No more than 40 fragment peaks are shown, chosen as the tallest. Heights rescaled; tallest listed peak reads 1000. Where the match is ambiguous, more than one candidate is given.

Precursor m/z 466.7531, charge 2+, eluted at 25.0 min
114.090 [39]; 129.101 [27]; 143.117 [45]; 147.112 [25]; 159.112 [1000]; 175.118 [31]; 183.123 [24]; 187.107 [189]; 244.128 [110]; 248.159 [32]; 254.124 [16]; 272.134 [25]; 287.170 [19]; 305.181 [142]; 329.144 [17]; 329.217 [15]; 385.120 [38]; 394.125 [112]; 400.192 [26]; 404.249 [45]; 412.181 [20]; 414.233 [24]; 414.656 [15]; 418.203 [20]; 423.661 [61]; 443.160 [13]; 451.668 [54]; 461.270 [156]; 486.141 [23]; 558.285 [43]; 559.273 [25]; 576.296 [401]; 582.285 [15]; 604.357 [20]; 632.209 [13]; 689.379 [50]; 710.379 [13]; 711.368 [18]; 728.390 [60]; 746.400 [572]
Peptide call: SVGLN[Deamidated]GVGTK [99%]
Chemical formula: C39H69N11O15; Precursor error: -6.2 ppm; Matched intensity: 82%; Backbone bonds with an ion: 8 of 9; Protein: DNA topoisomerase (ATP-hydrolyzing) (Fjoh_2473, A5FH12); Protein positions: 109-118; Measured neutral mass: 931.492 Da
Peaks accounted for:
114.090 [39] = none; 129.101 [27] = y1-H2O; 143.117 [45] = none; 147.112 [25] = y1; 159.112 [1000] = a2; 175.118 [31] = none; 183.123 [24] = none; 187.107 [189] = b2; 244.128 [110] = b3; 248.159 [32] = y2; 254.124 [16] = none; 272.134 [25] = none; 287.170 [19] = y3-H2O; 305.181 [142] = y3; 329.144 [17] = int N[Deamidated]GVG; 329.217 [15] = none; 385.120 [38] = none; 394.125 [112] = none; 400.192 [26] = none; 404.249 [45] = y4; 412.181 [20] = none; 414.233 [24] = y9-H2O^2; 414.656 [15] = none; 418.203 [20] = none; 423.661 [61] = none; 443.160 [13] = none; 451.668 [54] = none; 461.270 [156] = y5; 486.141 [23] = none; 558.285 [43] = y6-H2O; 559.273 [25] = y6-NH3; 576.296 [401] = y6; 582.285 [15] = none; 604.357 [20] = none; 632.209 [13] = none; 689.379 [50] = y7; 710.379 [13] = none; 711.368 [18] = none; 728.390 [60] = y8-H2O; 746.400 [572] = y8

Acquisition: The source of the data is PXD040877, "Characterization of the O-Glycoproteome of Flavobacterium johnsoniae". Species sampled: Flavobacterium johnsoniae UW101. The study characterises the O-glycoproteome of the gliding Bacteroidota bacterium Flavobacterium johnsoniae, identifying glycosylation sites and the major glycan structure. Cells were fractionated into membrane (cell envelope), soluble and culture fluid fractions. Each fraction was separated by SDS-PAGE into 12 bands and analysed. Conditions of this sample: strain: UW101; material: soluble fraction; extract: SDS-PAGE gel bands, trypsin digest. Digestion protease: trypsin. The instrument in this experiment was Orbitrap Fusion Lumos.